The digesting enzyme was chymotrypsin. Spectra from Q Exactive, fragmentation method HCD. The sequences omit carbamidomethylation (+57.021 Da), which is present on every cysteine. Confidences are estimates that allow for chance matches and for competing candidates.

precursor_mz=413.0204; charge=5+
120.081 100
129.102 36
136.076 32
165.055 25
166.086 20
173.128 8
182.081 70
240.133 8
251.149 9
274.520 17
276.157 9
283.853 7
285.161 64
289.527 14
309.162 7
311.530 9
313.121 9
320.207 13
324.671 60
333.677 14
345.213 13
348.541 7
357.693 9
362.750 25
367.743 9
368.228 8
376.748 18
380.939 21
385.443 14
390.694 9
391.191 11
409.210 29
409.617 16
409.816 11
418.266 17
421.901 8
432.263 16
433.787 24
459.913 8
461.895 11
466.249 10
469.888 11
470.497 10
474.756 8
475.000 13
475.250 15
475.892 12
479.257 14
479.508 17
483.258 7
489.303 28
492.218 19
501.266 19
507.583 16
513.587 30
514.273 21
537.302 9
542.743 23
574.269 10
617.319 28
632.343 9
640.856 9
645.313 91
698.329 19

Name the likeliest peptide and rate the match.
TRRPKLPQTSDDEKKDF
Confidence: 0.99

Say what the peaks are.
166.09 → y1
409.21 → y3
537.30 → y4
333.68 → y5²⁺
391.19 → y6²⁺
492.22 → y8²⁺
542.74 → y9²⁺
320.21 → b5²⁺
376.75 → b6²⁺
283.85 → b7³⁺
489.30 → b8²⁺
640.86 → b11²⁺
324.67 → y5-H2O²⁺
367.74 → b6-H2O²⁺
632.34 → b11-NH3²⁺
409.62 → parent-NH3⁵⁺
501.27 → int(DEKK)
120.08 → F immonium
409.82 → parent-NH3⁵⁺ isotope

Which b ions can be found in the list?
b5, b6, b7, b8 and b11.

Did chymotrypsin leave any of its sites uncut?
Count: 0.

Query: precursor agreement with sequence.
With a calculated m/z of 413.0203, the error comes to +0.3 ppm.